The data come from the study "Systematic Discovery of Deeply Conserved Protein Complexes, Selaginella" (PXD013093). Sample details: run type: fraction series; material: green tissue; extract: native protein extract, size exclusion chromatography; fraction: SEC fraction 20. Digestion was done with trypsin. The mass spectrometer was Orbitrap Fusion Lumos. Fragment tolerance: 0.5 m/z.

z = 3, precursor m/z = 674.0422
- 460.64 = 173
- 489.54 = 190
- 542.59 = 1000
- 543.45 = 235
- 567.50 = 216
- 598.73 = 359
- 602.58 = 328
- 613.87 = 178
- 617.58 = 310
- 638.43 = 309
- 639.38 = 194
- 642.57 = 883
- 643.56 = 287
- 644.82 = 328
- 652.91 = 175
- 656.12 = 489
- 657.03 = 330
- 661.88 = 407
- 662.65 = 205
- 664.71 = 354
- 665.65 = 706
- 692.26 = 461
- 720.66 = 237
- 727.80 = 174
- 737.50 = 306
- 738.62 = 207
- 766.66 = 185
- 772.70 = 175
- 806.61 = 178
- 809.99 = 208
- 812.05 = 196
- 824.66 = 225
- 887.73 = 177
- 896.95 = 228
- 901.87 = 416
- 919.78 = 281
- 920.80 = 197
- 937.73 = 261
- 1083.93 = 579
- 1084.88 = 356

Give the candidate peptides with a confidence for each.
AFNYAAVSLPVDGILSALAK [99%]

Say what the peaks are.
{"y11++": 542.59, "y13++": 642.57, "y11": 1083.93, "y14++": 692.26, "y18++": 901.87, "y11 isotope": 1084.88, "y6": 602.58, "b6": 638.43, "b7": 737.50, "b9-H2O": 919.78, "b9 or b19++": 937.73, "b8": 824.66, "b5 or b11++": 567.50, "b9-H2O isotope": 920.80, "y5": 489.54, "b15++": 766.66, "b8-H2O": 806.61, "y9": 887.73, "y8": 772.70, "y15++": 727.80}

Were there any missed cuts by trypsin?
No.

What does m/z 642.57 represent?
At m/z 642.57: y13++, corresponding to the last 13 residues (SLPVDGILSALAK), charge 2+.

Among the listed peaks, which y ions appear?
y5, y6, y8, y9, y11, y13, y14, y15 and y18.